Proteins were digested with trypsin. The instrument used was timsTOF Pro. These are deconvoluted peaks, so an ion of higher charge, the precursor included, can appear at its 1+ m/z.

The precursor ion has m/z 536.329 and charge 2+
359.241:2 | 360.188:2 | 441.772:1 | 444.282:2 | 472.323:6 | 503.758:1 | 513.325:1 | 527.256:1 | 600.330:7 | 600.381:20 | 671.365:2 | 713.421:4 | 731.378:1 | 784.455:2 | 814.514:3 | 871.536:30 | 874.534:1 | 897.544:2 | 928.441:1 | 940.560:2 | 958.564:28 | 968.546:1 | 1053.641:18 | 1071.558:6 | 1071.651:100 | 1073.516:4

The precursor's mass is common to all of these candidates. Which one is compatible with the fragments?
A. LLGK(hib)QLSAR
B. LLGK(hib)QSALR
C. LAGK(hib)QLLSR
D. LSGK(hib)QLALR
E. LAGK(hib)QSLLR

D, that is, LSGK(hib)QLALR.

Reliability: fairly confident, 90%
Peak assignments: 1071.65 [prec]; 871.54 [y_7]; 958.56 [y_8]; 600.38 [y_5]; 600.33 [b_5]; 472.32 [y_4]; 713.42 [b_6]; 814.51 [y_6]; 784.46 [b_7]; 940.56 [y_8-H2O]; 359.24 [y_3]; 897.54 [b_8]